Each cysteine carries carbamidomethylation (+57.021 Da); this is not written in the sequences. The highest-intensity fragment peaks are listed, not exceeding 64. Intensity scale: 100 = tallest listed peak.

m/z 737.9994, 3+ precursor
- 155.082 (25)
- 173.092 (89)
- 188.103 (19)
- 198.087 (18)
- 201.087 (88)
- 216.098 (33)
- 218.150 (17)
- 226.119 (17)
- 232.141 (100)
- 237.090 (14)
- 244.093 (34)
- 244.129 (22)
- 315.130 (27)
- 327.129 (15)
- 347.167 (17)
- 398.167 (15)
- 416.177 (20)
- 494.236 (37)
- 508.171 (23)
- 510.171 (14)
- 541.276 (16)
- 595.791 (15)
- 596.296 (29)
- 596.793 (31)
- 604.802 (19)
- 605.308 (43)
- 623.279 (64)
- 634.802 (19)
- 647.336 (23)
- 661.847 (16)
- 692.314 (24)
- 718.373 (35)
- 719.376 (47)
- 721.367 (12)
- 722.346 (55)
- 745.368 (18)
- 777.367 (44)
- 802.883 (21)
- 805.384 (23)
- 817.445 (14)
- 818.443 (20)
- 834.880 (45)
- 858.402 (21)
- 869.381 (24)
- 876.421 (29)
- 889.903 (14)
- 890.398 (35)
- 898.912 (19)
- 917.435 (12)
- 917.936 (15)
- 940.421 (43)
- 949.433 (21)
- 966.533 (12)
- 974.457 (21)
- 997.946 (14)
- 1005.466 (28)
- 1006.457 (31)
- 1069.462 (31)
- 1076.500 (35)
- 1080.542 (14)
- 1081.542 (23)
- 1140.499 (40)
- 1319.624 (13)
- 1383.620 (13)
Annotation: {"y2 +GR": 232.141, "y3 +N(deam)": 347.167, "y4 +F": 494.236, "y5 +E": 623.279, "y6 +V": 722.346, "y7 +M(ox)": 869.381, "y8 +A": 940.421, "y9 +E": 1069.462, "y10 +A": 1140.499, "y11^2+ +K": 634.802, "y12 +D": 1383.620, "y12^2+": 692.314, "y14^2+ +GI": 777.367, "y15^2+ +D": 834.880, "y16^2+ +Q": 898.912, "y17^2+ +T": 949.433, "y18^2+ +N": 1006.457, "b2 +AE": 201.087, "b3 +N": 315.130, "b4 +T": 416.177, "y7-64": 805.384, "y8-64": 876.421, "y9-64": 1005.466, "y10-64": 1076.500, "y12-64": 1319.624, "y14-64^2+": 745.368, "y15-64^2+": 802.883, "y16-18^2+": 889.903, "y16-17^2+": 890.398, "y17-64^2+": 917.435, "y18-64^2+": 974.457, "y18-17^2+": 997.946, "b4-18": 398.167, "a2": 173.092, "internal NT-28": 188.103, "internal NT-18": 198.087, "internal NT": 216.098, "internal EN": 244.093, "internal DK": 244.129, "y17-64^2+ isotope": 917.936}
Possible sequences:
* AENTQDGIDKAEAM(ox)VEFN(deam)GR (0.99)
Elemental formula: C90H142N26O37S; Monoisotopic mass: 2210.9750 Da; Precursor error: +0.6 ppm; Matched intensity: 71%; Bonds covered: 16 of 19; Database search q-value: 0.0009; Precursor neutral mass: 2210.976 Da

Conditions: Taxon: Entamoeba histolytica HM-1:IMSS. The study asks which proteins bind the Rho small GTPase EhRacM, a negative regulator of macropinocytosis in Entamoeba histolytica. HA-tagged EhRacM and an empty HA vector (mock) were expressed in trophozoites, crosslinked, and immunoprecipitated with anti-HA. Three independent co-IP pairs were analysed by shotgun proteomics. Recorded for this sample: strain: HM-1:IMSS; material: trophozoites; genotype: HA-EhRacM overexpression; treatment: DSP crosslinking; medium: BIS medium; extract: anti-HA co-immunoprecipitation eluate. Peptides were generated by digestion with trypsin. Data acquired on Orbitrap Fusion Lumos.